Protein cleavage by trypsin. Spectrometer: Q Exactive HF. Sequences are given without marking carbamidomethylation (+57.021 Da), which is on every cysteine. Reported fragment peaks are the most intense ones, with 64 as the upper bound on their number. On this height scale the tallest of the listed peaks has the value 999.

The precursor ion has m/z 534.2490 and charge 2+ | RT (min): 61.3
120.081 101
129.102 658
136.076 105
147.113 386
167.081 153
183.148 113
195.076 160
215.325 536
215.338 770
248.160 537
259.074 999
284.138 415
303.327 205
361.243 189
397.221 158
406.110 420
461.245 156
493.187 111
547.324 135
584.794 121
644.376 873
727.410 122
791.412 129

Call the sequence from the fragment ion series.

Precursor record: m/z 534.2490 | charge 2+ | neutral mass 1066.483 Da.

For the y series, read from the C-terminus and start from water plus a proton (19.018):
y1 147.113: +128.095 = K
y2 248.160: +101.047 = T
y3 361.243: +113.083 = L/I
y4 547.324: +186.081 = W
y5 644.376: +97.052 = P
y6 791.412: +147.036 = M(+15.99)
From the end of the y ladder to the whole peptide (MH+): 276.08 = possibly E + M(+15.99) (order not shown)

What the steps support is <gap 276.08>M(ox)PWLTK; they leave the rest open. Mass does not tell L from I, so L stands for either.

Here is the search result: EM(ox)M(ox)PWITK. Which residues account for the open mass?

Gap 276.08 -> EM(ox) (276.078)
Peptide mass: 1066.483 Da (calculated).

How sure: 99%
Ions assigned: 259.074 = b2-H2O | 644.376 = y5 | 129.102 = y1-H2O | 248.160 = y2 | 406.110 = b3-H2O | 284.138 = internal PW | 147.113 = y1 | 361.243 = y3 | 397.221 = internal PWI | 547.324 = y4 | 791.412 = y6 | 727.410 = y6-CH4SO